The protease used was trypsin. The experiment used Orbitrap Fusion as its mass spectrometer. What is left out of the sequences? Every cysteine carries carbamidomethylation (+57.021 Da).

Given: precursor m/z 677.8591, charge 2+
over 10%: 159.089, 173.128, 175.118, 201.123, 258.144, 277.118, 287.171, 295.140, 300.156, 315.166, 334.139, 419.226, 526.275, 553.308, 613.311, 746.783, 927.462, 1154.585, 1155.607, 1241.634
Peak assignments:
927.46,y8+
613.31,y5+
1241.63,y12+
1154.59,y11+
315.17,b4+
173.13,a2+
175.12,y1+
287.17,a4+
201.12,b2+
526.28,y4+
258.14,b3+
Ranked matches:
1. ISGGISNLSFGFR - very high
Elemental formula: C61H95N17O18
Calculated monoisotopic mass: 1353.7041 Da
Matched intensity: 66%
Backbone bonds with an ion: 8 of 12
Observed mass: 1353.704 Da
Residues the ladder does not order: S6-L8, F10-F12